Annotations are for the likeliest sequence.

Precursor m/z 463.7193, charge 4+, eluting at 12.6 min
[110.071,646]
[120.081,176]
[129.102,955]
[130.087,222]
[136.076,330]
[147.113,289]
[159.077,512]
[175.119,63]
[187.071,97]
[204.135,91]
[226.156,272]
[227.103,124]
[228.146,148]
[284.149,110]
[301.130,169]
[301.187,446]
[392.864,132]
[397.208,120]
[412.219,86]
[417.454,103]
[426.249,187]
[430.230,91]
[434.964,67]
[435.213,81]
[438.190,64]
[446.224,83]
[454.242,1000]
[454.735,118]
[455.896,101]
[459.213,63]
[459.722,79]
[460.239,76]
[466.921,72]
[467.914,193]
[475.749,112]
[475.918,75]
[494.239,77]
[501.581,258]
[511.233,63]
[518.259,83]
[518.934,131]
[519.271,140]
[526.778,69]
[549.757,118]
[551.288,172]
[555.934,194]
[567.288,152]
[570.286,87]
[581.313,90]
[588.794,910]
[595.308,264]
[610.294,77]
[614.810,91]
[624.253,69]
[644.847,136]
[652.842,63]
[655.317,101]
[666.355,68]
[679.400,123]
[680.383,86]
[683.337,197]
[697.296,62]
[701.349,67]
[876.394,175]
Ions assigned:
147.113: y1+
518.259: y4+
655.317: y5+
494.239: y8++
614.810: y10++
683.337: y11++
455.896: y11+++
501.581: y12+++
555.934: y13+++
434.964: y14++++
187.071: b2+
624.253: b5+
129.102: y1-H2O+
130.087: y1-NH3+
549.757: y9-NH3++
159.077: a2+
459.213: precursor-H2O++++
438.190: int(YHH)
110.071: imm(H)
120.081: imm(F)
136.076: imm(Y)
435.213: y14++++ M+1
Assignment: DAYHHLQGQFHEQNK [99%]
Modified residues: none
Calculated mass: 1850.8448 Da
Precursor error: +1.8 ppm
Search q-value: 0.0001
Protein match: Golgb1 protein (Golgb1, B2RWW2)
Organism: Mus musculus
Measured neutral mass: 1850.848 Da
Residues whose order the peaks leave open: L6-Q7, G8-F10, E12-N14
Probably co-isolated: RAPEPKPEFHVHEPGK (4+, m/z 464.50): y2+ 204.135, b2+ 228.146, y3+ 301.187, y4+ 430.230, b4+ 454.242, y5+ 567.288, y6+ 666.355

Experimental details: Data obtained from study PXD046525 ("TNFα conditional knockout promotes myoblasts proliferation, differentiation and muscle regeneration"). The biological material was derived from Mus musculus. Sample details: material: primary myoblasts; genotype: floxed control (Tnf flox); time: 2 days differentiation; extract: nuclear protein fraction. The protease here was trypsin. Acquired on Orbitrap Exploris 480 with HCD.